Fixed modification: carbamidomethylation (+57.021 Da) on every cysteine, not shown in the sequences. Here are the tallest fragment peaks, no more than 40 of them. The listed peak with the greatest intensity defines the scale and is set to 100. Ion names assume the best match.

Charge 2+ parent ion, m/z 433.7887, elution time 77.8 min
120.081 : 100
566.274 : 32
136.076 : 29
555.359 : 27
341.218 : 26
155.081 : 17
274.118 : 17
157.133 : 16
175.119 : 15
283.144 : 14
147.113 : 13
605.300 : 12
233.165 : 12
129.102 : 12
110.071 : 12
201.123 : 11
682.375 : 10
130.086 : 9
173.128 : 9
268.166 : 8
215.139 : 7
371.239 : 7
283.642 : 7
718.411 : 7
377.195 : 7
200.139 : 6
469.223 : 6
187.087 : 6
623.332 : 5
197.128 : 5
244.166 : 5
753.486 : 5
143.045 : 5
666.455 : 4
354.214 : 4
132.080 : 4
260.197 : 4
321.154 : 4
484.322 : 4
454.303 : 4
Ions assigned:
147.113 y1+
244.166 y2+
341.218 y3+
454.303 y4+
666.455 y6+
753.486 y7+
201.123 b2+
129.102 y1-H2O+
130.086 y1-NH3+
173.128 a2+
Interpretation: ISLVIPPK
Assignment confidence: 99%
Competing matches: none
Explained intensity: 19%
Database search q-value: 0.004
From protein: Translation termination factor eRF1 (ERF1, Q59ZH8)
Neutral mass: 865.563 Da
Termini: one end was not made by the enzyme
Residues whose order the peaks leave open: L3-V4

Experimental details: Peptides were produced with trypsin as the protease. The technique used to fragment the peptides was HCD.